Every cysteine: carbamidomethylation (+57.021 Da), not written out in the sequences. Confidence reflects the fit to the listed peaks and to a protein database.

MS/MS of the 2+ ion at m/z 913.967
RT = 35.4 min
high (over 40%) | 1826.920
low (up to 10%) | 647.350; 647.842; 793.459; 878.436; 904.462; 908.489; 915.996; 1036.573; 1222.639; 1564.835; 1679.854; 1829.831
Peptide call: FDGITAGEKDFSTLVAR
Posterior probability: 0.90
Runners-up: none
Molecular formula: C81H127N21O27
Monoisotopic mass: 1825.9210 Da
Residues whose order the peaks leave open: G3-T5, G7-E8, F11-R17
Fragment assignments:
* 793.46 = y7+
* 908.49 = y8+
* 1036.57 = y9+
* 1222.64 = y11+
* 647.35 = y12++
* 1564.84 = y15+
* 1679.85 = y16+
* 1826.92 = parent+

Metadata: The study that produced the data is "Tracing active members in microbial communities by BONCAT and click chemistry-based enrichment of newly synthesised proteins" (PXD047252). Organisms in this study: Saccharomyces cerevisiae and Escherichia coli str. K-12 substr. W3110. Sample conditions: extract: newly synthesised protein eluate (amino acid-blocked streptavidin beads). Proteins were cut into peptides with trypsin. Acquisition instrument: Bruker Daltonics timsTOF series.